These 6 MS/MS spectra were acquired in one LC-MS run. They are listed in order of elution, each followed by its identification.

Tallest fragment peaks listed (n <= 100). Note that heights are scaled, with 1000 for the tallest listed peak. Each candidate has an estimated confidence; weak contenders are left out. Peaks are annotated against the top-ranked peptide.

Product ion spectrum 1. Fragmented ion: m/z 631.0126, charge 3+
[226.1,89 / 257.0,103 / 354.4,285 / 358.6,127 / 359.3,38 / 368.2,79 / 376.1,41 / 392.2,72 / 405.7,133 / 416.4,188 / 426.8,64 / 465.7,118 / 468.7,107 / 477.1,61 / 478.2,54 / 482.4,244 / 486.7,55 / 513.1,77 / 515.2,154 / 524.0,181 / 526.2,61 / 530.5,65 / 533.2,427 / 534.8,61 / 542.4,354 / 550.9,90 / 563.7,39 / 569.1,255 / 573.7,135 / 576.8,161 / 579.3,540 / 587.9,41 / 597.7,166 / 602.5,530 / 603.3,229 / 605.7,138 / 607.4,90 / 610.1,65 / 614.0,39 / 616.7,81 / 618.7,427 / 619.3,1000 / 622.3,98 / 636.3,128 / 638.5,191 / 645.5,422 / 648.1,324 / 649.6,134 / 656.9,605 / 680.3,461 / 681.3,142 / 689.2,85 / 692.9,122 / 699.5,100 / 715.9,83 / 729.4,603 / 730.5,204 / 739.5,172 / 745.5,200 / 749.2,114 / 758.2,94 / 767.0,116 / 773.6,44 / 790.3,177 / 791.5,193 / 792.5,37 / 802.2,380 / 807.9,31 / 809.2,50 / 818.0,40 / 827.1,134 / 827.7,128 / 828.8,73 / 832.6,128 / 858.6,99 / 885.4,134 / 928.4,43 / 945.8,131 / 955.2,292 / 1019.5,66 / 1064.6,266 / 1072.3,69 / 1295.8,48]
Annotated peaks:
ion	m/z
y3	359.3
y4	416.4
y8²⁺	468.7
b3	515.2
y9-H2O²⁺	524.0
y9²⁺	533.2
b8²⁺	542.4
y5	579.3
y10-H2O²⁺	587.9
b9-H2O²⁺	597.7
b4	602.5
y11²⁺	645.5
b10-H2O²⁺	648.1
b10²⁺	656.9
y6	680.3
y6 13C	681.3
y12²⁺	689.2
b5	699.5
b11-H2O²⁺	729.4
y13²⁺	745.5
b12-H2O²⁺	758.2
b12²⁺	767.0
b13²⁺	802.2
y9	1064.6
Proposed peptide: (+229.16)-TALSPQQQQTYGAIR
Conf.: confident

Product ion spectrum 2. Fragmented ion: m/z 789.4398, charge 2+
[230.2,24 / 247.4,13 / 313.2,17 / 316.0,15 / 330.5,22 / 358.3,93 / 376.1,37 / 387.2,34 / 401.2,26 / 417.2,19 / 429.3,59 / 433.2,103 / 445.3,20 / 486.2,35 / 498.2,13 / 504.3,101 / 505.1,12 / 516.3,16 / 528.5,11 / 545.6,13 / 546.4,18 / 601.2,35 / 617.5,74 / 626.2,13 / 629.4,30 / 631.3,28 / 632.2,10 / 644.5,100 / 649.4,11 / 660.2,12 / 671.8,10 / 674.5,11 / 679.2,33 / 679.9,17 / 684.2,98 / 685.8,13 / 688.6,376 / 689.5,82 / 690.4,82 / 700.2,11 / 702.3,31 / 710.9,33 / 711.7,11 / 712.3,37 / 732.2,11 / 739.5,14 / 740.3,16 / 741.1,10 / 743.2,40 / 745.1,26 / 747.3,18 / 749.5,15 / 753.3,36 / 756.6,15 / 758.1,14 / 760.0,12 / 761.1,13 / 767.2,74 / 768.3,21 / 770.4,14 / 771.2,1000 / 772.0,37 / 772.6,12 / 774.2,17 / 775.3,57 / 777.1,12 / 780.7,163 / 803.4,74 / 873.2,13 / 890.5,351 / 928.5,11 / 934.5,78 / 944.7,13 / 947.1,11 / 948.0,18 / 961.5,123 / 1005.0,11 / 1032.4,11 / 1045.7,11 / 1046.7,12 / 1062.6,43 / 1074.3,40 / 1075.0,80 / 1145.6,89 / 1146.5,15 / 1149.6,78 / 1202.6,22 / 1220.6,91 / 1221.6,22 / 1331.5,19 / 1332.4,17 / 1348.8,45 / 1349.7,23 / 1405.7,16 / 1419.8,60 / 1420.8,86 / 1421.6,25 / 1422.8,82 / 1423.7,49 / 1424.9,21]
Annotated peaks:
ion	m/z
b1	358.3
a2	401.2
b2	429.3
y2	433.2
y3	504.3
y4	617.5
b4	644.5
y5	688.6
y5 13C	689.5
b5	775.3
p-H2O²⁺	780.7
y6	803.4
b6	890.5
y7	934.5
b7	961.5
y8	1062.6
b9	1145.6
b9 13C	1146.5
y9	1149.6
b10	1202.6
y10	1220.6
y10 13C	1221.6
Proposed peptide: (+229.16)-QASQMDALAGK(+229.16)
Conf.: confident

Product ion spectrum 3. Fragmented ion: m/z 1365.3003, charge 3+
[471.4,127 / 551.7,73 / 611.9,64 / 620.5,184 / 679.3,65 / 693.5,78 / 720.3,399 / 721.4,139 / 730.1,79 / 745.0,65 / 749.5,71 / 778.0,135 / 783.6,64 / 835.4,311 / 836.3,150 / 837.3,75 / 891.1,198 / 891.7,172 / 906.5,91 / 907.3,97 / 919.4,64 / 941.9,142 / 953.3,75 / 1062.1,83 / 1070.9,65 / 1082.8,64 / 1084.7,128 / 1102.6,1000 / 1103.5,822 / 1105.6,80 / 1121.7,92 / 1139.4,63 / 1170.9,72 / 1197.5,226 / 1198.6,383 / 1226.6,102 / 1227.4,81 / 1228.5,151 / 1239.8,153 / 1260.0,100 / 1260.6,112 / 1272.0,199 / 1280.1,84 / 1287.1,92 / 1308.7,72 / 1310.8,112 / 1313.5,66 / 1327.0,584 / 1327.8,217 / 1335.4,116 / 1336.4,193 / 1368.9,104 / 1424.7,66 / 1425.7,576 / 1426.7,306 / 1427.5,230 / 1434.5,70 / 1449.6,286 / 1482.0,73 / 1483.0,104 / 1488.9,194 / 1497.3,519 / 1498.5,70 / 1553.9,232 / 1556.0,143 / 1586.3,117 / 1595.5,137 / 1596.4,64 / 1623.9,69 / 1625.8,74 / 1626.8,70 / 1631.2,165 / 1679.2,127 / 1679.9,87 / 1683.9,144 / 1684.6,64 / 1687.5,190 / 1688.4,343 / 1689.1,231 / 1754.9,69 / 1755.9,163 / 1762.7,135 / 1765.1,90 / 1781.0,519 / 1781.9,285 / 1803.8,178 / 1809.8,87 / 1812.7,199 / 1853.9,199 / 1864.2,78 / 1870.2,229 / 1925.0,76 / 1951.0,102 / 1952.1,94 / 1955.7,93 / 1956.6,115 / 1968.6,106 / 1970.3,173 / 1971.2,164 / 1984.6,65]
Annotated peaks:
ion	m/z
b2	471.4
y9²⁺	620.5
a4	693.5
y4	720.3
y11²⁺	749.5
y5 or b5	835.4
y14²⁺	891.1
y6	906.5
y17²⁺	1070.9
y8	1102.6
y8 13C	1103.5
y19²⁺	1170.9
b8	1197.5
y9	1239.8
b9	1310.8
y22²⁺	1335.4
y10	1368.9
b10	1425.7
b10 13C	1426.7
y24²⁺	1449.6
b11	1553.9
y13	1683.9
y28²⁺ or b28²⁺	1687.5
b13	1754.9
y14	1781.0
y14 13C	1781.9
y30²⁺	1812.7
b14	1853.9
Proposed peptide: (+229.16)-QISYNC(+57.02)SDLDQSNVTEETPEGEEHPVADTENK(+229.16)
Conf.: confident

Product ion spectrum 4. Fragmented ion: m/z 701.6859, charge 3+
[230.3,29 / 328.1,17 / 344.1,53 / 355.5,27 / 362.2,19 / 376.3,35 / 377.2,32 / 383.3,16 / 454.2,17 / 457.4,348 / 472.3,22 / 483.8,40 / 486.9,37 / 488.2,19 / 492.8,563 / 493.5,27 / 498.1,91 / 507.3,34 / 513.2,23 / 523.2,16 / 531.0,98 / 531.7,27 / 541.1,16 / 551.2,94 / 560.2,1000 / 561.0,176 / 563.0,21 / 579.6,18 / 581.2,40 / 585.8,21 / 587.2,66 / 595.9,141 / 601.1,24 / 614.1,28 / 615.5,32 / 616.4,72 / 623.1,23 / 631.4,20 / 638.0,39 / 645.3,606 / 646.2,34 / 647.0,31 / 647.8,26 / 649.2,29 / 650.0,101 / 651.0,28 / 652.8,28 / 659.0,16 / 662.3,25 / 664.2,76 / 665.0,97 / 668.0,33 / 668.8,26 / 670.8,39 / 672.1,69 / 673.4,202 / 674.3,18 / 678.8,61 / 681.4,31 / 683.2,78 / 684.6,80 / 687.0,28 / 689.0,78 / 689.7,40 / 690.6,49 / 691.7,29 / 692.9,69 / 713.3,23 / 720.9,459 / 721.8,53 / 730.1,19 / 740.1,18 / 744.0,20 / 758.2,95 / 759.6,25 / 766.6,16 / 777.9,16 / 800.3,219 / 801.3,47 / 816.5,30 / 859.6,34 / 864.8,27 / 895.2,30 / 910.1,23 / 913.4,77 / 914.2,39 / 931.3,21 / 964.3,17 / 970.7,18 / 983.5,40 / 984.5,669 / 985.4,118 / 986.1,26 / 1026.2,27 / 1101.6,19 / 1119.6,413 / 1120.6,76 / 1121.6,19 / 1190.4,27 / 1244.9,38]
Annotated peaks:
ion	m/z
b7²⁺	457.4
b8²⁺	492.8
b3-H2O	513.2
b3 or y4-NH3	531.0
y9-H2O²⁺	551.2
y9²⁺	560.2
y10²⁺	595.9
y5	645.3
y5 13C	646.2
b11²⁺	673.4
b12-H2O²⁺	720.9
y6	758.2
b6	800.3
b6 13C	801.3
b7	913.4
b7 13C	914.2
b8	984.5
b8 13C	985.4
y9	1119.6
y9 13C	1120.6
y10	1190.4
Proposed peptide: (+229.16)-EATPGDIAPYTIPEEDR
Conf.: fairly confident

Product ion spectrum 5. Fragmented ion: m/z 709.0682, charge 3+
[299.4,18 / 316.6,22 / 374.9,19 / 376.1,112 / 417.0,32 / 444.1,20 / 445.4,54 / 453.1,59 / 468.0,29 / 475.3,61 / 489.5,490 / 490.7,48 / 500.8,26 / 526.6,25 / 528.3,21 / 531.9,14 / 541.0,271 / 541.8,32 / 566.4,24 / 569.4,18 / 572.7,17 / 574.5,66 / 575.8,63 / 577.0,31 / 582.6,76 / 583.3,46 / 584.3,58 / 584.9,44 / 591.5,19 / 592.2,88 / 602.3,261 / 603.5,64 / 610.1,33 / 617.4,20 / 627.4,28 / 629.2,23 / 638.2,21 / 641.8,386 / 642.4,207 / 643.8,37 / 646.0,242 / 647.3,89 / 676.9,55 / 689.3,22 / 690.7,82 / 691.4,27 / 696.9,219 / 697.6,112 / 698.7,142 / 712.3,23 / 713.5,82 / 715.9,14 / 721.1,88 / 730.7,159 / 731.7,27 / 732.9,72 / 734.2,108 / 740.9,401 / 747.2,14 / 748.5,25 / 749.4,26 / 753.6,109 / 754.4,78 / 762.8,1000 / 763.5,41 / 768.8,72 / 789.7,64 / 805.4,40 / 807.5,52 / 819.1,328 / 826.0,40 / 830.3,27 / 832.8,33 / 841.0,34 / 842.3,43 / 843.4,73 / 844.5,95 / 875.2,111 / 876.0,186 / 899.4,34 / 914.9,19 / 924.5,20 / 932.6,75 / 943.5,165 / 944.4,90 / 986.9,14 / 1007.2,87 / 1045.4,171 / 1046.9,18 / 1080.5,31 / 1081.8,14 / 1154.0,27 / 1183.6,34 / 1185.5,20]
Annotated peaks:
ion	m/z
y1	376.1
y2	489.5
y2 13C	490.7
b8²⁺	541.0
y8²⁺	592.2
y3	602.3
y3 13C	603.5
b10²⁺	641.8
b4	646.0
y10²⁺	696.9
b11²⁺	698.7
y4-NH3	713.5
y11²⁺	740.9
b12²⁺	762.8
b13²⁺	819.1
b6	830.3
y5	843.4
b14²⁺	875.2
b7	943.5
b7 13C	944.4
y7	1045.4
b8	1080.5
Proposed peptide: (+229.16)-VDSDSPLHSDLQILK(+229.16)
Conf.: confident

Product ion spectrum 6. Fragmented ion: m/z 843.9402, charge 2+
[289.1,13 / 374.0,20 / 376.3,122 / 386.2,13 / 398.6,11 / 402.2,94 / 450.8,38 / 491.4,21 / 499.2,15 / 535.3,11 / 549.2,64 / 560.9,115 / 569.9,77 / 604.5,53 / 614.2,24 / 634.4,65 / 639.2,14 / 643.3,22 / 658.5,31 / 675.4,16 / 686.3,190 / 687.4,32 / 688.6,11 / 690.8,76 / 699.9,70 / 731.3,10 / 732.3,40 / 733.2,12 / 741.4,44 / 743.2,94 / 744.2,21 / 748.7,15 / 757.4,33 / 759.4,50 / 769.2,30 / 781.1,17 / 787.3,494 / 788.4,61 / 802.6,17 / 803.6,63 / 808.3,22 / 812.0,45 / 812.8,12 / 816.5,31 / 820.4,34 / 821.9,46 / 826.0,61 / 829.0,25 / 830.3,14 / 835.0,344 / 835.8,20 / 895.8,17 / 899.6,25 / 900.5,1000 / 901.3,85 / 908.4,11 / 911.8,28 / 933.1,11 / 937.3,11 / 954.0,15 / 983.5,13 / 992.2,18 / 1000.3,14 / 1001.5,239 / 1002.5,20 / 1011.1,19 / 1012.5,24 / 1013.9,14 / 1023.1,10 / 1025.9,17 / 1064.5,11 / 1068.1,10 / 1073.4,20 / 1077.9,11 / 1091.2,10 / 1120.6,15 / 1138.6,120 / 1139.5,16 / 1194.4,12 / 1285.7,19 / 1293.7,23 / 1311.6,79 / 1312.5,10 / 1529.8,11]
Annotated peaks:
ion	m/z
y1	376.3
b3	402.2
y7²⁺	450.8
y2	491.4
b4	549.2
y9-H2O²⁺	560.9
y9²⁺	569.9
y3	604.5
y10-H2O²⁺	634.4
y10²⁺	643.3
b5	686.3
b5 13C	687.4
y11-H2O²⁺	690.8
y11²⁺	699.9
y12²⁺	757.4
a6	759.4
b6-H2O	769.2
b6	787.3
b6 13C	788.4
y6	803.6
p-H2O²⁺	835.0
y7	900.5
y7 13C	901.3
y8	1001.5
y8 13C	1002.5
b9	1012.5
y9	1138.6
y9 13C	1139.5
b12-H2O	1293.7
b12	1311.6
b12 13C	1312.5
Proposed peptide: (+42.01)-MDLFHTPAGALDK(+229.16)
Conf.: confident

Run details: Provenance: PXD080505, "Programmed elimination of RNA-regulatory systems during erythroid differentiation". Species listed for the study: Homo sapiens and Mus musculus. The proteins were cleaved with trypsin. Fragmentation: CID. MS2 resolution: low (0.5 m/z tolerance).